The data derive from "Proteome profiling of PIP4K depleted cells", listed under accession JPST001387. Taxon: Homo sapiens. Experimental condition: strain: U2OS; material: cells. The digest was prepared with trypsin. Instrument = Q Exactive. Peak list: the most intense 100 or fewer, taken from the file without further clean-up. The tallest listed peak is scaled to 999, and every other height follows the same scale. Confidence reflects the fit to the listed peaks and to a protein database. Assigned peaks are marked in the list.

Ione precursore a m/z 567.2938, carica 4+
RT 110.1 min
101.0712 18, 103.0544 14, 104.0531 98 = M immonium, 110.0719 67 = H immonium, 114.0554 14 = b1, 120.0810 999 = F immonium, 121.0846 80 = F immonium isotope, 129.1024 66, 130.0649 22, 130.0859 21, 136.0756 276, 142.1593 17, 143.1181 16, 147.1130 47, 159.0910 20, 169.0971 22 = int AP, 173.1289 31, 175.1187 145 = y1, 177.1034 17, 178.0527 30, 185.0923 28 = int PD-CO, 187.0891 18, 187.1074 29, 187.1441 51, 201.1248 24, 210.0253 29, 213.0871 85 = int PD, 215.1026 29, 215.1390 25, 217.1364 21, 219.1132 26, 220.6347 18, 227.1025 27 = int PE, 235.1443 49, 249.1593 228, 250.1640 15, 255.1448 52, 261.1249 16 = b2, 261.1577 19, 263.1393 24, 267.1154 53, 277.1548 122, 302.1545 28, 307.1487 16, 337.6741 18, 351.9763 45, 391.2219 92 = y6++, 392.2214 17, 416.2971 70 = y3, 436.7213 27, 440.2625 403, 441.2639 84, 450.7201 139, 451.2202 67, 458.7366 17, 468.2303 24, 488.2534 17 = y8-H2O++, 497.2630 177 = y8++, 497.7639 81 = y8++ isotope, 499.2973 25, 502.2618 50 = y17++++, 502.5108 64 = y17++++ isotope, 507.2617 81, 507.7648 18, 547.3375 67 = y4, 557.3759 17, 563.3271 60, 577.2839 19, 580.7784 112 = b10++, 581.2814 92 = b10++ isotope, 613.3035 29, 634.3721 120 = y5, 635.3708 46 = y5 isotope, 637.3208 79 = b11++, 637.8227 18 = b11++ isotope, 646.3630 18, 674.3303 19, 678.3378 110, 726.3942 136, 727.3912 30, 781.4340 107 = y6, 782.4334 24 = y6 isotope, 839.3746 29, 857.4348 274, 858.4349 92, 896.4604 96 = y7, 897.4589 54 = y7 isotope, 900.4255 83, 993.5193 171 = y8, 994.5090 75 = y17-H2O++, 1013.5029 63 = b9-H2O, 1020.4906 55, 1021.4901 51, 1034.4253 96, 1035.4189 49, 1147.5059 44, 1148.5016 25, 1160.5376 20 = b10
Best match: (ac)-AFPHRPDAPELPDFSMLKR
Confidence in the match: 0.99
Other possibilities: none
Modifications: acetylation on the N-terminus | Theoretical neutral mass: 2265.1365 Da | Precursor error: +4.2 ppm | From protein: Vacuolar protein sorting-associated protein 33B (VPS33B, Q9H267) | Neutral mass: 2265.146 Da